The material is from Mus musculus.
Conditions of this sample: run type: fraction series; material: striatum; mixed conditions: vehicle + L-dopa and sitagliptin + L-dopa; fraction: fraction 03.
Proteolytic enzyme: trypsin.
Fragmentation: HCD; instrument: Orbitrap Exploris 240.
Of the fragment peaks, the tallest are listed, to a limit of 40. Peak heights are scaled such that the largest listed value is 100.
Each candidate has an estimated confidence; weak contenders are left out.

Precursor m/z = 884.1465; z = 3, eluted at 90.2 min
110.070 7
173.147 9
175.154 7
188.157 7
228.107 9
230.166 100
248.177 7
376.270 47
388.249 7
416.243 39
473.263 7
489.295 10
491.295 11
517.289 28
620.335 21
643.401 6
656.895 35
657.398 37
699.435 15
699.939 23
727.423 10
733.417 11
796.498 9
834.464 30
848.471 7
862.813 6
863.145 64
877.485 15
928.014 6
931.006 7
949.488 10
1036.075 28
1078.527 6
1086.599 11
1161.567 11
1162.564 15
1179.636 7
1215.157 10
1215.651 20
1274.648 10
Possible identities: {"[+229.1629]-WTPIIK[+229.1629]DIM[+15.9949]EDTIEDK[+229.1629]": 0.99}
Molecular formula: C111[13C]12H199N22[15N]3O36S | Mass error: -13.8 ppm | Explained intensity: 63% | Bond coverage: 11 of 15 | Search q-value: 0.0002 | Taxon: Mus musculus | Neutral mass: 2649.418 Da
Fragment assignments:
cleaved tag: 230.166
y1: 376.270
a1: 388.249
b1: 416.243
a2: 489.295
y2: 491.295
b2: 517.289
y3: 620.335
b7^2: 656.895
b7^2 iso1: 657.398
b4: 727.423
y4: 733.417
PIIK[+229.1629]D internal: 796.498
y5: 834.464
parent-CH4SO^3: 862.813
y6: 949.488
y7: 1078.527
y8-CH4SO: 1161.567
y8-CH4SO iso1: 1162.564
y9-CH4SO: 1274.648